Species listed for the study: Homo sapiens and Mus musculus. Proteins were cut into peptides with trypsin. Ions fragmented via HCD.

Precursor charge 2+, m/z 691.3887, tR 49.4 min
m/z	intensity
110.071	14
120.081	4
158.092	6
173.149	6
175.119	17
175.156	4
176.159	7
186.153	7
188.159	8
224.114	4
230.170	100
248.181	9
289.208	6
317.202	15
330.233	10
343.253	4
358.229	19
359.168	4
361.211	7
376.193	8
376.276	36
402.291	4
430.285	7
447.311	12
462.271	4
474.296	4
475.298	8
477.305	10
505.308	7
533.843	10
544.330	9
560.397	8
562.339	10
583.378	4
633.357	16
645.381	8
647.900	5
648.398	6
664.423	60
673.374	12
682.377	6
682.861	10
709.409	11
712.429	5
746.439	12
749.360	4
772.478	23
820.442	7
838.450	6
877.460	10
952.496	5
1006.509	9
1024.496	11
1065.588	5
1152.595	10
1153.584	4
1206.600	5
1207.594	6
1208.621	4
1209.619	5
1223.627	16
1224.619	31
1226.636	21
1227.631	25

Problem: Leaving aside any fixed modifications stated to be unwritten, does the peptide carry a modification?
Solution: Yes. On the peptide: a TMT 6/10/11-plex tag on the N-terminus and a TMT 6/10/11-plex tag on K8.

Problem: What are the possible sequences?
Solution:
1. (tmt)-SLNEFGEK(tmt) - 0.99

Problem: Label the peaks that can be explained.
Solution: imm. F 120.081; cleaved tag 230.170; a1+ 289.208; b1+ 317.202; y1+ 376.276; a2+ 402.291; b2+ 430.285; b3+ 544.330; y3+ 562.339; a4+ 645.381; b4+ 673.374; y4+ 709.409; b5+ 820.442; y5+ 838.450; b6+ 877.460; y6+ 952.496; b7+ 1006.509; y7+ 1065.588

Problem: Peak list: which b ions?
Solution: b1, b2, b3, b4, b5, b6 and b7.